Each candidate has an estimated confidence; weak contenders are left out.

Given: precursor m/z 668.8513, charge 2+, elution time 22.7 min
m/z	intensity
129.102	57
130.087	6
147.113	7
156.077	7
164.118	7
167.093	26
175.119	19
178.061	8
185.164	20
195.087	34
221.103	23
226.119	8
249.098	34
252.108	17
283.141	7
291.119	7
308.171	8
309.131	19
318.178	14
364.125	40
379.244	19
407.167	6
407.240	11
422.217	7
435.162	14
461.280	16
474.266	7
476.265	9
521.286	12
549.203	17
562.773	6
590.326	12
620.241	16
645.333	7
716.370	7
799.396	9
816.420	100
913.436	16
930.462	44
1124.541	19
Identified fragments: y1 at 175.119, a2 at 185.164, internal IGH at 308.171, internal GHN at 309.131, a4 at 379.244, b4 at 407.240, internal IGHN at 422.217, y4 at 461.280, b5 at 521.286, y10²⁺ at 562.773, y5 at 590.326, y7-NH3 at 799.396, y7 at 816.420, y8-NH3 at 913.436, y8 at 930.462, y10 at 1124.541
Candidate: VIGHNPEEGKTR, near certain, 99%
PTMs: none
Molecular formula: C56H93N19O19
Intensity explained: 47%

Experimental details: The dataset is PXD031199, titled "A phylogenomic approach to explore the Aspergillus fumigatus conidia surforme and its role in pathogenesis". Experimental condition: material: conidial surface peptides (trypsin shaving); medium: potato dextrose agar. Proteins were proteolysed with trypsin. MS used: Q Exactive HF.